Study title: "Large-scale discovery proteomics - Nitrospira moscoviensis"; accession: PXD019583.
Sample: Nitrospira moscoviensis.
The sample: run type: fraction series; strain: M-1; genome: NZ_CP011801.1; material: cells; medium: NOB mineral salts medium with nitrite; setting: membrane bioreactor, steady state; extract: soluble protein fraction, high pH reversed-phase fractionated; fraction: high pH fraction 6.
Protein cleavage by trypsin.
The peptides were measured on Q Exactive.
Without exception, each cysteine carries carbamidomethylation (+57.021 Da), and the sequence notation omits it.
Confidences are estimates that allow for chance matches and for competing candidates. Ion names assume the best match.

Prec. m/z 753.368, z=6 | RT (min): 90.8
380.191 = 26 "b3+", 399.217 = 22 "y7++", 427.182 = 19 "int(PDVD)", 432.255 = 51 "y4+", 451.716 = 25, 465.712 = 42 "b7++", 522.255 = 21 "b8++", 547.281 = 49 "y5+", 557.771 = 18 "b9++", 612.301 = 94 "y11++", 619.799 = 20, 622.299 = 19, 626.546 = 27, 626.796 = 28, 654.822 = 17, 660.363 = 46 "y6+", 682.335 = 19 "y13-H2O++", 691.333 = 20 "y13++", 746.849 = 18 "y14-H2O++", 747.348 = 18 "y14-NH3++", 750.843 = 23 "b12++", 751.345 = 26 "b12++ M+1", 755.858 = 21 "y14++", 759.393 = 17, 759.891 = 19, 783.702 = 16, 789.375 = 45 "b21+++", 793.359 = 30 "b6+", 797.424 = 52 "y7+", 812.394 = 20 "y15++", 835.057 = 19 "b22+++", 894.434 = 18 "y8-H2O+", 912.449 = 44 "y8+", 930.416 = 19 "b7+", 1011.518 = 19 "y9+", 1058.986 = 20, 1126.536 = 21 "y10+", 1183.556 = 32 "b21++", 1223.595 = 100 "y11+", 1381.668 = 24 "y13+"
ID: LHEHFEHLAQEEVGHSSGLIDHILYLEGTPDVDHLDAVSR
Probability: 90%
Elemental formula: C199H300N56O65
Explained intensity: 82%
Backbone bonds with an ion: 19 of 39
Protein: Bacterioferritin (bfrA, A0A0K2G9N6)
Location: 40-79
Neutral mass: 4514.164 Da